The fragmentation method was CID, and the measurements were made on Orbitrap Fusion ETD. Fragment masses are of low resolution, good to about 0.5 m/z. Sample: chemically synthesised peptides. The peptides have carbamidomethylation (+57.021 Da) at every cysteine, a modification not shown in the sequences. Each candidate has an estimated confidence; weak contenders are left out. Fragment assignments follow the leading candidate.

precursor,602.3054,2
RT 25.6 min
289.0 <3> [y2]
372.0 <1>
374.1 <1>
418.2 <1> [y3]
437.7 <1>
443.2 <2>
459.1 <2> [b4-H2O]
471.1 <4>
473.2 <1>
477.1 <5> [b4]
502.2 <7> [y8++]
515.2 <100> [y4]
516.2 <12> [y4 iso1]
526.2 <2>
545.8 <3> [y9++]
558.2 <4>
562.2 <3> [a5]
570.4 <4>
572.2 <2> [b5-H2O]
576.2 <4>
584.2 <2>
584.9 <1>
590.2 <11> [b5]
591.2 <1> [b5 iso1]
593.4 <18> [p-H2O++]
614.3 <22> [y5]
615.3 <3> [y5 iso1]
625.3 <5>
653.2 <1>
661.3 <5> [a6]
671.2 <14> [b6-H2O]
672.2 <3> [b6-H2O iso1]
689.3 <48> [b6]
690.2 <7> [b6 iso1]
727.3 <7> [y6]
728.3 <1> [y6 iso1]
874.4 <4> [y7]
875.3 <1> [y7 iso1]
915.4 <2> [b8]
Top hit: LSEM(ox)IVPENR
P(correct): 99%
Modified residues: oxidation on M4
Error: -0.2 ppm
Bonds covered: 8 of 9
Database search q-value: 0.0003